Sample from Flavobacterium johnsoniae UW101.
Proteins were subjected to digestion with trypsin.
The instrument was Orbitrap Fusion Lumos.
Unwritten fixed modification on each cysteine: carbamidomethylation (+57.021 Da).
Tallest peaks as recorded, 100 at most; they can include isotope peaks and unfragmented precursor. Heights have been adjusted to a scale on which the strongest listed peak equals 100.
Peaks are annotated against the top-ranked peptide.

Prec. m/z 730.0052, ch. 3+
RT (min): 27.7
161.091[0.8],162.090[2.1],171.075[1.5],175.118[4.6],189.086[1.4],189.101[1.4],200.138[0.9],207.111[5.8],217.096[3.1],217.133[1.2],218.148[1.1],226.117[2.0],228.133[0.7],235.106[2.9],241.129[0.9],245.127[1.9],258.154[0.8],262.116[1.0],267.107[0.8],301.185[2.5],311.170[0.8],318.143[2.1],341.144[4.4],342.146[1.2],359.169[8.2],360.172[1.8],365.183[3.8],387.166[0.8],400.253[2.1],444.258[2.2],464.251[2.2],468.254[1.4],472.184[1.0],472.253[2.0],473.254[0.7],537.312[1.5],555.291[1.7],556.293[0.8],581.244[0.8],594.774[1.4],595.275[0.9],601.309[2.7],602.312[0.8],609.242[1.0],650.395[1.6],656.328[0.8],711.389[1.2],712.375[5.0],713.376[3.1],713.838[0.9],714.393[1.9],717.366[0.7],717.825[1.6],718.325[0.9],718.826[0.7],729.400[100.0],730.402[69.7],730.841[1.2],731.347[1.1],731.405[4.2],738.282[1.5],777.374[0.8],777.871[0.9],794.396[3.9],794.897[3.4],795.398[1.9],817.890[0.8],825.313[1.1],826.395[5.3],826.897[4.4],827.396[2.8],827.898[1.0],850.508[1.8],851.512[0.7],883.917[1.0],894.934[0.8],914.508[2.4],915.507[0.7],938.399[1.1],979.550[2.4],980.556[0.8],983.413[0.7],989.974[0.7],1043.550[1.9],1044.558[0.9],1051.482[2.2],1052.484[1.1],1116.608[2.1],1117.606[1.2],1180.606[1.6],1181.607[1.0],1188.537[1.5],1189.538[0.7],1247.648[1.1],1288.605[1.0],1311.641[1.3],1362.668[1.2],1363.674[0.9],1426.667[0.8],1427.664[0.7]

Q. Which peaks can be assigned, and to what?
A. y2-H2O (200.138); a2 (207.111); b2-H2O (217.096); y2 (218.148); b2 (235.106); y3-CH4SO (301.185); b3-H2O (318.143); internal PQD (341.144); internal PQD M+1 (342.146); y3 (365.183); y4-CH4SO (400.253); y4 (464.251); internal PQDM (472.184); y5-CH4SO (537.312); y5 (601.309); y5 M+1 (602.312); internal PQDMH (609.242); y6-CH4SO (650.395); y11²⁺ (656.328); y12²⁺ (713.838); y6 (714.393); internal PQDMHE (738.282); y13²⁺ (777.871); y14-CH4SO²⁺ (794.396); y14-CH4SO²⁺ M+1 (794.897); y14-CH4SO²⁺ M+2 (795.398); y14²⁺ (826.395); y14²⁺ M+1 (826.897); y14²⁺ M+2 (827.396); y14²⁺ M+3 (827.898); y8-CH4SO (850.508); y8-CH4SO M+1 (851.512); y8 (914.508); y8 M+1 (915.507); y9-CH4SO (979.550); y9-CH4SO M+1 (980.556); y9 (1043.550); y9 M+1 (1044.558); y10-CH4SO (1116.608); y10-CH4SO M+1 (1117.606); y10 (1180.606); y10 M+1 (1181.607); y11-CH4SO (1247.648); y11 (1311.641); y12-CH4SO (1362.668); y12-CH4SO M+1 (1363.674); y12 (1426.667); y12 M+1 (1427.664)

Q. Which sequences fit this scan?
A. FSTSNPQDMHESILHVM(ox)AK
Estimated confidence: 99%